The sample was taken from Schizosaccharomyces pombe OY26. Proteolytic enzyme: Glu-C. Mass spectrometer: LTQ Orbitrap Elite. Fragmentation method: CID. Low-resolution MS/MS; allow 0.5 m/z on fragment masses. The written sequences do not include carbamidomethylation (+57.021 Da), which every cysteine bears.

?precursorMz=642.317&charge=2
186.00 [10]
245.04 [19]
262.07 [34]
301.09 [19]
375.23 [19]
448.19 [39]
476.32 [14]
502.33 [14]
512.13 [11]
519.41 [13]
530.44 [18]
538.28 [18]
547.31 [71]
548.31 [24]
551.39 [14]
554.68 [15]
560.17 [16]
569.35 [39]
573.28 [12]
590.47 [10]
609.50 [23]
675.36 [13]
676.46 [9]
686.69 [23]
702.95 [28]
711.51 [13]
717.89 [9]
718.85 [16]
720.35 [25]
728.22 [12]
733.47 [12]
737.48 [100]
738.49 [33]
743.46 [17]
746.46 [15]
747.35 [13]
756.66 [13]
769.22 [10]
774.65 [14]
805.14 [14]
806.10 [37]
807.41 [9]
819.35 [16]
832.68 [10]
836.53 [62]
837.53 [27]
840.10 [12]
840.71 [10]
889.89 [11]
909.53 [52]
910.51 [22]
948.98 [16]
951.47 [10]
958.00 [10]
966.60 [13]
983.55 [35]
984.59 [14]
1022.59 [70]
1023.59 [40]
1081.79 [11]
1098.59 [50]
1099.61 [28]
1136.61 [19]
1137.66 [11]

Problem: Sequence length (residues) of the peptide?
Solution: Number of residues: 11.

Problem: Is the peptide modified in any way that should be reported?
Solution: None.

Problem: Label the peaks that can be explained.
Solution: 262.07 y2 +NE | 375.23 y3 +L | 538.28 y4 +Y | 737.48 y6 +KA | 836.53 y7 +V | 983.55 y8 +F | 1098.59 y9 +D | 186.00 b2 +NA | 301.09 b3 +D | 448.19 b4 +F | 547.31 b5 +V | 675.36 b6 +K | 746.46 b7 +A | 909.53 b8 +Y | 1022.59 b9 +L | 1136.61 b10 +N | 720.35 y6-17 | 548.31 b5+i | 738.49 y6+i | 837.53 y7+i | 910.51 b8+i | 984.59 y8+i | 1023.59 b9+i | 1099.61 y9+i | 1137.66 b10+i

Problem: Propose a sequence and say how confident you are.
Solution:
1. NADFVKAYLNE, high, 99%